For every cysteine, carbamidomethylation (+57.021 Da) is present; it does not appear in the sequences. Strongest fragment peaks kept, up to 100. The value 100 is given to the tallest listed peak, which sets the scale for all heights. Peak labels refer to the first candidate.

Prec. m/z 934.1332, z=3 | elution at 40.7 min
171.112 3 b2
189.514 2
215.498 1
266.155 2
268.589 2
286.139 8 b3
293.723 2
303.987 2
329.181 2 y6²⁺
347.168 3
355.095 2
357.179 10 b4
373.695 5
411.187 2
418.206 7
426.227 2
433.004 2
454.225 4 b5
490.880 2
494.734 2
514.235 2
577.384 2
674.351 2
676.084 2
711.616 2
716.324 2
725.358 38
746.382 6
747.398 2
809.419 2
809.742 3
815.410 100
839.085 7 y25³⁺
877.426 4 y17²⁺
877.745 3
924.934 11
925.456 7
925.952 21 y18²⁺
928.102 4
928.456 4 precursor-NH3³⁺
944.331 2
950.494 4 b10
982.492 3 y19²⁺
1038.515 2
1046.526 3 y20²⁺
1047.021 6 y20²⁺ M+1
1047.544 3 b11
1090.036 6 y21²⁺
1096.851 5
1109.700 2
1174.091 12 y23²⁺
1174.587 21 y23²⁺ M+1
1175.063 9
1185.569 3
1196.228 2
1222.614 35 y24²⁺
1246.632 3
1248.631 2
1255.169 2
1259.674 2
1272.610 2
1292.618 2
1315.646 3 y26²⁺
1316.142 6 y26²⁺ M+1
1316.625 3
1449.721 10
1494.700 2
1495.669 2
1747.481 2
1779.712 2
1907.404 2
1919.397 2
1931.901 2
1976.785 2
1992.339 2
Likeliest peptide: AVDAPPASQIPGLSNLGDSHSENLPGTR - highly likely, 90%
Molecular formula: C118H190N36O43
Calculated monoisotopic mass: 2799.3787 Da
Matched intensity: 36%
Bond coverage: 10 of 27
Order not fixed by the main ion series: A1-V2, P6-A7, G12-E22, N23-R28

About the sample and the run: Conditions of this sample: run type: standard. Fragmentation was done with HCD. These are synthetic peptides, not a digest.